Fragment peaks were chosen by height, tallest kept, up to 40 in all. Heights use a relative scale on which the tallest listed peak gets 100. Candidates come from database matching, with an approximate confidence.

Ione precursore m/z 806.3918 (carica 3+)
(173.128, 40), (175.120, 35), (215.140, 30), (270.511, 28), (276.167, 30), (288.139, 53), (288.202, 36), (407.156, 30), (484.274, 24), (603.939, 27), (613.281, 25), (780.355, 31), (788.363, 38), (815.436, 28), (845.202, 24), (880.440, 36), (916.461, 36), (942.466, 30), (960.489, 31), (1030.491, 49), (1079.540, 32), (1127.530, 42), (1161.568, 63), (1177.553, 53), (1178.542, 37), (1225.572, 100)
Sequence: VSIRDDQTDFIFTVTM[Oxidation]EDLR
Posterior probability: 90%
Elemental formula: C104H165N27O37S; Monoisotopic mass: 2416.1580 Da; Mass error: -1.8 ppm; Share of listed intensity explained: 25%; Cleavages seen: 6 of 19; Order not shown by the fragments: V1-D9, F12-V14, T15-D18
Labelled peaks: b(10) = 1177.55, b(9) = 1030.49, y(9) = 1127.53, y(2) = 288.20, y(1) = 175.12, y(6) = 780.36

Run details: This sample is of Mus musculus origin. Proteolysis was carried out with trypsin. How were the spectra acquired? On Orbitrap Exploris 480, using HCD.